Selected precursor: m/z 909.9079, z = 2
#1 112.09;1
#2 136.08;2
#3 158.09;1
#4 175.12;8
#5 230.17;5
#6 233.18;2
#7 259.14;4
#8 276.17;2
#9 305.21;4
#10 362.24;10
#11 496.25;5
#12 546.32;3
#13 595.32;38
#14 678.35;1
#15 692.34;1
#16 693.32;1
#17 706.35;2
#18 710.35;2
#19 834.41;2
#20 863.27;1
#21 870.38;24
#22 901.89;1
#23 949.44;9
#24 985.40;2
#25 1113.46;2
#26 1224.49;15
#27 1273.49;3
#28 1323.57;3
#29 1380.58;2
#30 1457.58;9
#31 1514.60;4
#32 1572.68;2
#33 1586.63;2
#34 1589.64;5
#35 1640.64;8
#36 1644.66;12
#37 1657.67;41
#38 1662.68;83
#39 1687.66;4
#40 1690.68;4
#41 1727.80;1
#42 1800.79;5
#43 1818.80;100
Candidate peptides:
  [TMTpro]-GPSC[Carbamidomethyl]QDC[Carbamidomethyl]DVGYTR 99%
PTMs: a TMTpro tag on the N-terminus, carbamidomethylation on C4 and carbamidomethylation on C7
Formula: C67[13C]7H116N20[15N]2O27S2
Monoisotopic mass: 1817.7997 Da
Matched intensity: 58%
Backbone bonds with an ion: 11 of 12
Protein's organism: Python bivittatus
Order not shown by the fragments: P2-S3
Peak annotations:
112.09,Imm-R-NH3
136.08,Imm-Y
158.09,y_1-NH3
175.12,y_1
259.14,y_2-NH3
276.17,y_2
305.21,whole tag
362.24,b_1
496.25,y_4
546.32,b_3
595.32,y_5
678.35,a_4
692.34,y_6-H2O
693.32,y_6-NH3
706.35,b_4
710.35,y_6
834.41,b_5
870.38,y_7
949.44,b_6
985.40,y_8
1113.46,y_9
1224.49,b_8
1273.49,y_10
1323.57,b_9
1380.58,b_10
1457.58,y_12
1818.80,precursor

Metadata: The specimen is from Python bivittatus. Sample details: material: heart ventricle tissue; mixed: pooled feeding timepoints (TMT multiplex). Protease for the digest: trypsin. Acquisition instrument: Q Exactive HF-X. Where isotope peaks gave a fragment's charge, it was converted to its singly charged m/z.